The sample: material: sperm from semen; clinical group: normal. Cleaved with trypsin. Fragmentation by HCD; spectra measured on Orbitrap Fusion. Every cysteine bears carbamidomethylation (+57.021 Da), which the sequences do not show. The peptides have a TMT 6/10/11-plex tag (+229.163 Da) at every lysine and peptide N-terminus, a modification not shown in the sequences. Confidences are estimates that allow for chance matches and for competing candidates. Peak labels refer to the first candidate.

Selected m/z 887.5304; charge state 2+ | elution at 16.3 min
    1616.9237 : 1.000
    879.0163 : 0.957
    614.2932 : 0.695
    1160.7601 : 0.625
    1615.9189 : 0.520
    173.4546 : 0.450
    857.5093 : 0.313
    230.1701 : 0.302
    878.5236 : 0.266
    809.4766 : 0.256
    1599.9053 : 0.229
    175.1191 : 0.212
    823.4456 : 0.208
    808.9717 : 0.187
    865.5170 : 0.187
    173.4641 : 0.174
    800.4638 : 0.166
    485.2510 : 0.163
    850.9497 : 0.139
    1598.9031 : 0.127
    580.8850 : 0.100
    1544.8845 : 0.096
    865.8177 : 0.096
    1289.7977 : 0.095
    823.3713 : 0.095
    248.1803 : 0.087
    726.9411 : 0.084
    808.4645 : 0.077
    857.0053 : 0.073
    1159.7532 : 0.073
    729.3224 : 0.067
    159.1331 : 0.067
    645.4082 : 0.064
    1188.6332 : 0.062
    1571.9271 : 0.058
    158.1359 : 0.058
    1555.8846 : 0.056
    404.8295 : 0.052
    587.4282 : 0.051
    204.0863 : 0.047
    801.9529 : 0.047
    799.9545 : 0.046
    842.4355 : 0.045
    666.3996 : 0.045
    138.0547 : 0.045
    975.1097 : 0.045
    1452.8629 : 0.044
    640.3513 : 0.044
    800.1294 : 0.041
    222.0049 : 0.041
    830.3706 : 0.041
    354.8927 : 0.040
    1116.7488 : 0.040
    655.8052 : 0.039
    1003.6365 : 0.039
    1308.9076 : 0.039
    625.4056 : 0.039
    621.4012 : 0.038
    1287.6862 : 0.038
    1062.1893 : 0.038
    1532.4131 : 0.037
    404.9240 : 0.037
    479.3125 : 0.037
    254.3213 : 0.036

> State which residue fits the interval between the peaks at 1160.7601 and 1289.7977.
Gap 129.0376: glutamate (E), residue mass 129.0426.

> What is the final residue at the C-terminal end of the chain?
That is arginine (R).

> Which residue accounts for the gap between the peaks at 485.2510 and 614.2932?
A residue mass of 129.0426, that of glutamate (E), matches the observed gap of 129.0422.

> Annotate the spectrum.
- y1, 175.1191
- y3, 485.2510
- y4, 614.2932
- y5, 729.3224
- y6, 830.3706
- b1, 587.4282
- b4, 1160.7601
- b4^2, 580.8850
- b5, 1289.7977
- b5^2, 645.4082
- b6, 1452.8629
- b6^2, 726.9411
- b7^2, 800.4638
- precursor-H2O^2, 878.5236
- precursor-NH3^2, 879.0163
- cleaved tag, 230.1701

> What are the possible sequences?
{"KKTDEYFR": 0.99}

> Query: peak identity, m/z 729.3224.
The annotation at m/z 729.3224 is y5, which stands for the last 5 residues (DEYFR), charge 1+.